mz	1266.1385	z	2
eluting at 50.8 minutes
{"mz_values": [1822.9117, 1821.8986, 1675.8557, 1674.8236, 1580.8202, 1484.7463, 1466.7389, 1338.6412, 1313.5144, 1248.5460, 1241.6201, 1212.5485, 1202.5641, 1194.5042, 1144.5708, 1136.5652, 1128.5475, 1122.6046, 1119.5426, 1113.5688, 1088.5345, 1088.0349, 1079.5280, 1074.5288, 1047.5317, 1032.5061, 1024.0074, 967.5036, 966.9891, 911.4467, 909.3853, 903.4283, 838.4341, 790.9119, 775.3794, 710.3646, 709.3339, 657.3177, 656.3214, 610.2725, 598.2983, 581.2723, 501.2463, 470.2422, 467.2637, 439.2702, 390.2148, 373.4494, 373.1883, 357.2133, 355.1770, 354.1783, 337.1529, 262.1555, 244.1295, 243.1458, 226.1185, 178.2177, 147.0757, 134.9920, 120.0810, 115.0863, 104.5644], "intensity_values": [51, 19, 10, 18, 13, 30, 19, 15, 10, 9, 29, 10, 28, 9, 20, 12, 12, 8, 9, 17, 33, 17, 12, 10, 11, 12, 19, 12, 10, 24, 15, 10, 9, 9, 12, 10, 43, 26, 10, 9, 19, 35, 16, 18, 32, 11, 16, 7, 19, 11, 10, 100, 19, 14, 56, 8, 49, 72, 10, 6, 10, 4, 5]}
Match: [Gln->pyro-Glu]-QPFPQQPQLPHQHQFPQQLPQ
Estimated confidence: confident
Runners-up: none close
Modifications: cyclisation to pyroglutamate on the N-terminus
Error: +4.7 ppm
Cleavages seen: 10 of 20
Taxon: Hordeum vulgare
Precursor neutral mass: 2530.262 Da
Peak assignments: 120.08 = Imm-F, 147.08 = y1, 226.12 = y2-H2O, 244.13 = y2, 354.18 = int(PQQ), 357.21 = y3, 373.19 = int(FPQ), 467.26 = y4-H2O, 470.24 = int(PFPQ), 501.25 = int(FPQQ), 581.27 = b5, 598.30 = int(PFPQQ), 709.33 = b6, 790.91 = y13-NH3^2, 911.45 = b15^2, 967.50 = y16-NH3^2, 1024.01 = b17^2, 1047.53 = b9, 1079.53 = b18-NH3^2, 1088.03 = b18^2, 1088.53 = b18^2+i, 1144.57 = b10, 1484.75 = y12, 1580.82 = y13-NH3, 1674.82 = b14, 1821.90 = b15, 1822.91 = y15

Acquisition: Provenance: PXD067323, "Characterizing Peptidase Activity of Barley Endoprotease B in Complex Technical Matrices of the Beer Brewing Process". The study covers Hordeum vulgare subsp. vulgare and Komagataella phaffii. Protease treatment was omitted before the peptides were measured. Acquired on Orbitrap Fusion Lumos with HCD.